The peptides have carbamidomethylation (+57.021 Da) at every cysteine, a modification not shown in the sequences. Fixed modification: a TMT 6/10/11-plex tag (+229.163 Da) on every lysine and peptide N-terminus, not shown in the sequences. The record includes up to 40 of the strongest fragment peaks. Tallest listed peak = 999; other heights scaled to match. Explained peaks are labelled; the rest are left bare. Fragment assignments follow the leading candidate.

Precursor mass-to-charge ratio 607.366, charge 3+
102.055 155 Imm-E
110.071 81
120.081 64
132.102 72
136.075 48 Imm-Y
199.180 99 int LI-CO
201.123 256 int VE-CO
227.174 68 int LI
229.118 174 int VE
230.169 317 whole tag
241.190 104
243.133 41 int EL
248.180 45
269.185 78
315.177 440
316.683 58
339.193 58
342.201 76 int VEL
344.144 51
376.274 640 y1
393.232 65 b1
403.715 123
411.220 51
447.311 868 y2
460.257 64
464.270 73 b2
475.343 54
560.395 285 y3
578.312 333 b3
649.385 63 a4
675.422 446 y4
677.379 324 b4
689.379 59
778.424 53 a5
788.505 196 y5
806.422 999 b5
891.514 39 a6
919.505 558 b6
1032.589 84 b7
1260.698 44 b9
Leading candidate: YANVELIIDIAK
Confidence: tentative, 50%
Could also be: YANVELILDIAK (tentative, 50%)

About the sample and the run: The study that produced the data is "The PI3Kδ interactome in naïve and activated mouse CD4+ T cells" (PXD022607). The sample material stems from Mus musculus. Experimental condition: material: CD4+ T cell blasts; extract: streptavidin affinity purification; mixed: p110δ-AviTag vs control pull-down, unstimulated vs TCR-stimulated. The peptides come from proteins digested with trypsin. Instrument = Q Exactive Plus; fragmentation = HCD.